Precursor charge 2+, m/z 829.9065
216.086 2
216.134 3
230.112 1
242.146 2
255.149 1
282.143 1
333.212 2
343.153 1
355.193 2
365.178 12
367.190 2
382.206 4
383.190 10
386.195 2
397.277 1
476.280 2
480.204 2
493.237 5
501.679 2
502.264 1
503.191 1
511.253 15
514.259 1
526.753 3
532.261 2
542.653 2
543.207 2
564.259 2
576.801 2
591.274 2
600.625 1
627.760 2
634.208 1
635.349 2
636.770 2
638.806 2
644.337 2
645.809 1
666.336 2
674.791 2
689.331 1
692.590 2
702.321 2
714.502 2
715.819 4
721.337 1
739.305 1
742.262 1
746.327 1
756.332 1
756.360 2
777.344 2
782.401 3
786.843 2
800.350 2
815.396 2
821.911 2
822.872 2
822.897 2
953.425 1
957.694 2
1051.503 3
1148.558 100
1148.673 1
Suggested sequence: (pyro)-QGITQPPGDTAYNVSK [90%]
Modifications: cyclisation to pyroglutamate on the N-terminus | Molecular formula: C72H111N19O26 | Precursor error: +2.2 ppm | Intensity explained: 64% | Species: Caulobacter vibrioides | Precursor neutral mass: 1657.798 Da
Fragment assignments: 216.134: y2-H2O, 230.112: int TQ, 282.143: b3, 333.212: y3, 365.178: b4-H2O, 383.190: b4, 493.237: b5-H2O, 511.253: b5, 591.274: b6-NH3, 638.806: y12 2+, 689.331: y13 2+, 782.401: y7, 1051.503: y10, 1148.558: y11

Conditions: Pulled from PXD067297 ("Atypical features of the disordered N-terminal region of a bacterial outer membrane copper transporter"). Sample: Caulobacter vibrioides NA1000. Sample details: strain: NA1000; medium: PYE. The protease used was trypsin. The instrument used was timsTOF Pro.